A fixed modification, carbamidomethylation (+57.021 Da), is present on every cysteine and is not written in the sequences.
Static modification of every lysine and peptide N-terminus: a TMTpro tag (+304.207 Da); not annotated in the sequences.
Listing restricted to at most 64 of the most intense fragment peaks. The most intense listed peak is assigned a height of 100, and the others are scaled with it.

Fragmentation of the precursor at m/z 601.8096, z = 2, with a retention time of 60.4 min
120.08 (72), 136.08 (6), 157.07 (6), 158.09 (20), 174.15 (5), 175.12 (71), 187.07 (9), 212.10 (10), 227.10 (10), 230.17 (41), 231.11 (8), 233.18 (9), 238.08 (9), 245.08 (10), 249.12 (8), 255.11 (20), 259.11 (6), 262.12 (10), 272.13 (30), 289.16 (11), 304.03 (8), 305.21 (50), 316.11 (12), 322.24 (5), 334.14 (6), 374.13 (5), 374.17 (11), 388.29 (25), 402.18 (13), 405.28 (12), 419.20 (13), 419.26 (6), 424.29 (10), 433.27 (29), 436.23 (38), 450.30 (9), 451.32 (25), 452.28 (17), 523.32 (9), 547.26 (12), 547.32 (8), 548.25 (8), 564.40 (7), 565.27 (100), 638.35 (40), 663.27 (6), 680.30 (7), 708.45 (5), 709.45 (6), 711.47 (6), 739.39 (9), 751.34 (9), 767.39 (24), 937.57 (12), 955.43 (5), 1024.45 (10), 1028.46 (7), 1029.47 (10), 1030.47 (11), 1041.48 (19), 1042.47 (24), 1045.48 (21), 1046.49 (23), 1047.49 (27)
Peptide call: FADEFNR - 99%
Modified residues: only the fixed ones; Calculated monoisotopic mass: 1201.6052 Da; Share of listed intensity explained: 55%; Bonds covered: 6 of 6; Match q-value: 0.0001; From protein: Biphenyl hydrolase like (Bphl, F7FBS0); Residues: 278-284; Organism: Rattus norvegicus; Order taken from the database: none
Fragment ions: 565.27 y4; 120.08 Imm-F; 175.12 y1; 305.21 cleaved tag; 638.35 b3; 436.23 y3; 272.13 y2-NH3; 767.39 b4; 158.09 y1-NH3; 452.28 b1; 419.20 y3-NH3; 547.26 y4-H2O; 316.11 internal-ADE; 289.16 y2; 424.29 a1; 245.08 internal-DE; 262.12 internal-FN; 523.32 b2; 739.39 a4; 187.07 internal-AD; 751.34 y6; 548.25 y4-NH3; 680.30 y5; 663.27 y5-NH3

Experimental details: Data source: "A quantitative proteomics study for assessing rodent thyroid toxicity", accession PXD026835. The sample analysed here came from Rattus norvegicus. Conditions of this sample: strain: Wistar (RjHan:WI), male; material: liver; fraction: 2. Enzyme used for proteolysis: trypsin. The fragmentation method was HCD, and the measurements were made on Q Exactive HF.